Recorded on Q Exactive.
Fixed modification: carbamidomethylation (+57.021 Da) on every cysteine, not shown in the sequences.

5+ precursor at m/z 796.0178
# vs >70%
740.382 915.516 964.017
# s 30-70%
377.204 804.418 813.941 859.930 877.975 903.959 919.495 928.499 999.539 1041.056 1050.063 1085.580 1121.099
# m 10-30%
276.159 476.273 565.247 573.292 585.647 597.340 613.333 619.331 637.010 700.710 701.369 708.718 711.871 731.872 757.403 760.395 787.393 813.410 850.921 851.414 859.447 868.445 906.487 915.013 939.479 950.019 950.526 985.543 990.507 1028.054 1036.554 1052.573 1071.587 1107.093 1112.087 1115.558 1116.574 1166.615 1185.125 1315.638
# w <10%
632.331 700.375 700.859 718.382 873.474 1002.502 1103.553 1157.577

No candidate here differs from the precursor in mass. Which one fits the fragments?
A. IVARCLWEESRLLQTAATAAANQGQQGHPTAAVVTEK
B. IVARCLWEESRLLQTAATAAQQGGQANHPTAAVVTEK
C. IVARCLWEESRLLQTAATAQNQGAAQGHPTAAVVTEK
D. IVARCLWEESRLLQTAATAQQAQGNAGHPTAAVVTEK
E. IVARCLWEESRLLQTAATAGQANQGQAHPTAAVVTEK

Which one? B, IVARCLWEESRLLQTAATAAQQGGQANHPTAAVVTEK. The number of matched b and y ions is 24 for A, 28 for B, 21 for C, 22 for D and 21 for E.

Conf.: almost certain, 99%
Fragment annotation:
* 740.38 = y15++
* 915.52 = y9
* 964.02 = b16++
* 999.54 = b17++
* 877.98 = b14++
* 1041.06 = b18-H2O++
* 928.50 = b15++
* 813.94 = b13++
* 1121.10 = b20++
* 859.93 = y17-NH3++
* 903.96 = y18++
* 1085.58 = b19++
* 1050.06 = b18++
* 377.20 = y3
* 804.42 = y16++
* 919.50 = b15-H2O++
* 619.33 = y12++
* 476.27 = y4
* 868.45 = y17++
* 939.48 = y19++
* 711.87 = y14++
* 1185.13 = b21++
* 859.45 = y26+++
* 276.16 = y2
* 757.40 = b12++
* 1052.57 = y10
* 700.71 = b18+++ M+1
* 1112.09 = b20-H2O++
* 701.37 = b11++ M+1
* 1166.62 = y11
* 731.87 = y15-NH3++
* 585.65 = b14+++
* 700.86 = b11++
* 700.38 = b18+++
* 1157.58 = b9